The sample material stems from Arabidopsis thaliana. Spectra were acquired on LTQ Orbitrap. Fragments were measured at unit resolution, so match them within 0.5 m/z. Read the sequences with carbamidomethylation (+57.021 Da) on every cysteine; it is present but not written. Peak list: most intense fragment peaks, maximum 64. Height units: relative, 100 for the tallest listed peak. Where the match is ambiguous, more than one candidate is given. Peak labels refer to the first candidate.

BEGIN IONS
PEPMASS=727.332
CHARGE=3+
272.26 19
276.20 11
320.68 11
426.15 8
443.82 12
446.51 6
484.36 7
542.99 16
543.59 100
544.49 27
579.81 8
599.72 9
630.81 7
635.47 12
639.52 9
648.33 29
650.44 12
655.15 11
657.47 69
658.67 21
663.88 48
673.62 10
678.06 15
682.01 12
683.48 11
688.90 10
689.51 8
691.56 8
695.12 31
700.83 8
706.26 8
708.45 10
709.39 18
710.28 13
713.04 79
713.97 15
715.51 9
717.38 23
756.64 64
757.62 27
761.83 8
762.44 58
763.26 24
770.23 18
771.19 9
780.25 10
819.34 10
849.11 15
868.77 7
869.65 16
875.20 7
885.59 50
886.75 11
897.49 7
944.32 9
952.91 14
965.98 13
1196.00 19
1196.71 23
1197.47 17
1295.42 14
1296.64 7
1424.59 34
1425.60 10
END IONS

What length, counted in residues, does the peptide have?
It has 19 residues.

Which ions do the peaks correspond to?
276.20 -> y_2, 446.51 -> y_4, 543.59 -> y_5, 272.26 -> y_5^2, 657.47 -> y_6, 756.64 -> y_7, 885.59 -> y_8, 700.83 -> y_13^2, 849.11 -> y_15^2, 484.36 -> b_4, 780.25 -> b_6, 1295.42 -> b_11, 648.33 -> b_11^2, 1424.59 -> b_12, 713.04 -> b_12^2, 762.44 -> b_13^2, 952.91 -> b_17^2, 663.88 -> b_12-H3PO4^2, 599.72 -> b_11-H3PO4^2 or y_11-NH3^2, 639.52 -> b_11-H2O^2 or y_6-H2O, 1196.71 -> b_10 or y_11-H2O, 695.12 -> p-H3PO4^3, 544.49 -> y_5 13C, 757.62 -> y_7 13C, 886.75 -> y_8 13C, 1425.60 -> b_12 13C

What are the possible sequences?
LEQLS(ph)EGEDDVEVNPGLTR, 99%